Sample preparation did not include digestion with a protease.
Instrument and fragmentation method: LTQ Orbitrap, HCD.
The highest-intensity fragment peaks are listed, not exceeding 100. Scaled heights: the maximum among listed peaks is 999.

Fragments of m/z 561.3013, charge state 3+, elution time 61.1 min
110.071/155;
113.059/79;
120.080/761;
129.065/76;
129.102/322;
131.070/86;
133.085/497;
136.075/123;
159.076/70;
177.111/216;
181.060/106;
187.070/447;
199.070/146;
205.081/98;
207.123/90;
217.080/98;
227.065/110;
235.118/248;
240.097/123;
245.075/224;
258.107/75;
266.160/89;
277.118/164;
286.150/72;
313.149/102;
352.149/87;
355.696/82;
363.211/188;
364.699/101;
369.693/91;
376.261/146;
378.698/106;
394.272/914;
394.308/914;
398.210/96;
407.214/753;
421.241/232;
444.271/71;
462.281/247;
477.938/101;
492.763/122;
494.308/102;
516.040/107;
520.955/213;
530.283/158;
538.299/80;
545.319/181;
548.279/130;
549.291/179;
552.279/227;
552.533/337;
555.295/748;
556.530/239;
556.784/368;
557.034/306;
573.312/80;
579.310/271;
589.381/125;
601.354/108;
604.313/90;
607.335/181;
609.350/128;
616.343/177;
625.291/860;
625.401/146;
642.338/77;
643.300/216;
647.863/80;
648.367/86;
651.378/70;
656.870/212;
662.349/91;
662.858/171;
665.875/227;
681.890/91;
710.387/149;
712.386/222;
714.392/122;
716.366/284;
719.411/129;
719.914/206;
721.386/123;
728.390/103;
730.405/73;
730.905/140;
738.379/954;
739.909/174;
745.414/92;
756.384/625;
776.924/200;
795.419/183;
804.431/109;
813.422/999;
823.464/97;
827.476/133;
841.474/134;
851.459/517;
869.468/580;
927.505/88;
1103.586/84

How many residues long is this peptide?
Peptide length = 14 residues.

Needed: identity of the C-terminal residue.
It is glycine (G).

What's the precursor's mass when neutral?
1680.882 Da. Working: subtract the proton mass 1.00728 from the m/z, then multiply by 3.

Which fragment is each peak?
205.081: y2 +EG, 352.149: y3 +F, 579.310: y5 +KV, 716.366: y6 +H, 813.422: y7 +P, 407.214: y7²⁺, 719.411: y12²⁺, 776.924: y13²⁺ +D, 245.075: b2 +ED, 643.300: b5 +LER, 756.384: b6 +L, 378.698: b6²⁺, 869.468: b7 +L, 1103.586: b9 +PH, 616.343: b10²⁺ +K, 665.875: b11²⁺ +V, 187.070: y2-H2O, 398.210: y7-H2O²⁺, 227.065: b2-H2O, 625.291: b5-H2O, 313.149: b5-H2O²⁺, 738.379: b6-H2O, 369.693: b6-H2O²⁺, 851.459: b7-H2O, 607.335: b10-H2O²⁺, 656.870: b11-H2O²⁺, 730.405: b12-H2O²⁺, 217.080: a2, 728.390: a6, 841.474: a7, 555.295: precursor-H2O³⁺, 207.123: internal PH-CO, 235.118: internal PH, 266.160: internal HK, 277.118: internal FE, 286.150: internal ER, 363.211: internal PHK, 462.281: internal PHKV, 609.350: internal PHKVF, 110.071: imm. H, 120.080: imm. F, 719.914: y12²⁺+i

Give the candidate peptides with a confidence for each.
EDLERLLPHKVFEG
Match confidence: high

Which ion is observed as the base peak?
The signal at m/z 813.422 corresponds to y7, namely the last 7 residues (PHKVFEG), charge 1+.

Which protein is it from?
Glucose-6-phosphate isomerase (GPI, P06744), residues 457 to 470.

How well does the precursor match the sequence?
We calculate m/z 561.3018, so the error is -0.9 ppm.

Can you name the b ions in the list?
b2, b5, b6, b7, b9, b10 and b11.